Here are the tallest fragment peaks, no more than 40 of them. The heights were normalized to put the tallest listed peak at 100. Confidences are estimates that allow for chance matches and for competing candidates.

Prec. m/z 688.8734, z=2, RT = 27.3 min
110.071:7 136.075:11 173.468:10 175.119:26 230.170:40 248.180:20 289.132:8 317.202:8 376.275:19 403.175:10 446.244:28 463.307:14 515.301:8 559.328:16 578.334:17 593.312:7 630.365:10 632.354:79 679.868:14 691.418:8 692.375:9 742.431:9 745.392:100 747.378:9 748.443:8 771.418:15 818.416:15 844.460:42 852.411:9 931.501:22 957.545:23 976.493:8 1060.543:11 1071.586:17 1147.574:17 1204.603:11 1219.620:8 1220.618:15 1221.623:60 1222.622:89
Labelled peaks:
| m/z | ion |
|---|---|
| 175.119 | y1 +R |
| 632.354 | y5 |
| 747.378 | y6 +D |
| 818.416 | y7 +A |
| 931.501 | y8 +I |
| 1060.543 | y9 +E |
| 317.202 | b1 +[TMT6plex]-S |
| 446.244 | b2 +E |
| 559.328 | b3 +I |
| 630.365 | b4 +A |
| 745.392 | b5 +D |
| 844.460 | b6 +V |
| 957.545 | b7 +L |
| 1071.586 | b8 +N |
| 289.132 | y2-NH3 |
| 403.175 | y3-NH3 |
| 679.868 | parent-H2O++ |
| 230.170 | tag ion |
ID: [TMT6plex]-SEIADVLNMR
Chance of being right: 99%
Modifications: a TMT 6/10/11-plex tag on the N-terminus; Elemental formula: C55[13C]4H102N15[15N]O19S; Intensity explained: 56%; Cleavages seen: 9 of 9; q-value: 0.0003; Organism: Chaetomium thermophilum; Precursor neutral mass: 1375.732 Da

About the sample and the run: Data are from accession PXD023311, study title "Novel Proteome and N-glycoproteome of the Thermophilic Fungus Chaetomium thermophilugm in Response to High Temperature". The sample was obtained from Thermochaetoides thermophila. Sample details: strain: CGMCC 3.17990; material: mycelium; medium: CCM medium; time: 3 days growth; temperature: 30, 50 and 55 °C mixed in one TMT set; fraction: 4. The peptides result from digestion with trypsin. Recorded with HCD fragmentation (instrument: Q Exactive Plus).